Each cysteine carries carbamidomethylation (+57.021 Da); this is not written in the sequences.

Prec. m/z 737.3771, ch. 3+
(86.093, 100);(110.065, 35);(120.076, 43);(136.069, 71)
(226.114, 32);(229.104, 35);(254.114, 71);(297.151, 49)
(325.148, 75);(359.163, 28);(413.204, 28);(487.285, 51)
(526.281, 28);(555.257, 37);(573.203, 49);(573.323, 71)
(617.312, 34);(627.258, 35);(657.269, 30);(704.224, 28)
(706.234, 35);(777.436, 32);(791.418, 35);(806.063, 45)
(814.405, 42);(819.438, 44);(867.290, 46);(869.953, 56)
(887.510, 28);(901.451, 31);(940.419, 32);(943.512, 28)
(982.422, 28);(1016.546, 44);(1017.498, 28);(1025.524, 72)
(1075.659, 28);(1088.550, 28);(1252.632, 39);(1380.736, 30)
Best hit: [Gln->pyro-Glu]-QAAAFTASVQHVEAELSAQIR (probable)
PTMs: cyclisation to pyroglutamate on the N-terminus
Chemical formula: C96H152N28O32
Error: -1.5 ppm
Matched intensity: 29%
Backbone bonds with an ion: 7 of 20
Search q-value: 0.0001
Protein match: Mediator of RNA polymerase II transcription subunit 11 (MED11, Q9P086)
Location: 48-68
Order not fixed by the main ion series: Q1-A3, A7-V9, Q10-V12, A14-R21
Interpreted peaks: 887.510 y8, 1016.546 y9, 1380.736 y12, 819.438 y15++, 869.953 y16++, 254.114 b3, 325.148 b4, 555.257 b6-H2O, 86.093 imm L/I

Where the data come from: The biological source of the sample is Homo sapiens. One-shot shotgun proteome profiling of a human induced pluripotent stem cell line without prefractionation, using a long monolithic silica C18 capillary column and a long gradient. Measurements were made in triplicate to build a customised protein database. Recorded for this sample: strain: 201B7 induced pluripotent stem cell line (passage 32); material: cell lysate tryptic digest. Digestion of the proteins employed trypsin. Instrument used: TripleTOF 5600.